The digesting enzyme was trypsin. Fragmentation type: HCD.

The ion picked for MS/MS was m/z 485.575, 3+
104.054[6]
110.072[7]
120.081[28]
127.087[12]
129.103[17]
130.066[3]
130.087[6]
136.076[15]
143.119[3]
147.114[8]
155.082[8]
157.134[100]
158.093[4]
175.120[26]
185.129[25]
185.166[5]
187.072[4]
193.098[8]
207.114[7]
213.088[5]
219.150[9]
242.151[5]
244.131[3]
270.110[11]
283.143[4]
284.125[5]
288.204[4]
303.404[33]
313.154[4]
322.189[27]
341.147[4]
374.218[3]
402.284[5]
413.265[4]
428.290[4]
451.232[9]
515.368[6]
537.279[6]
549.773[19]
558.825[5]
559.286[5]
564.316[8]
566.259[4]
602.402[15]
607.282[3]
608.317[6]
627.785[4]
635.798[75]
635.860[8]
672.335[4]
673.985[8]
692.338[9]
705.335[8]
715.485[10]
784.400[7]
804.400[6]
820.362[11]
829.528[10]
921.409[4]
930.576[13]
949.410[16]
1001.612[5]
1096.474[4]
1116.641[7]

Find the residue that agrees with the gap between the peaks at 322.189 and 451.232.
The interval measures 129.043 and matches glutamate (E), residue mass 129.043.

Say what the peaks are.
m/z 175.120: y1
m/z 322.189: y2
m/z 451.232: y3
m/z 566.259: y4
m/z 549.773: y8²⁺
m/z 607.282: y9²⁺
m/z 635.798: y10²⁺
m/z 692.338: y11²⁺
m/z 185.129: b2
m/z 242.151: b3
m/z 158.093: y1-NH3
m/z 705.335: y5-NH3
m/z 804.400: y6-NH3
m/z 157.134: a2
m/z 120.081: immonium F
m/z 136.076: immonium Y

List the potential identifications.
ALGDNYVRDEFR, confident
Looks chimeric with: ALGPDATNLSLVKR (3+), giving y3 402.284, y4 515.368, y5 602.402, y6 715.485, y7 829.528, y8 930.576, y9 1001.612, y10 1116.641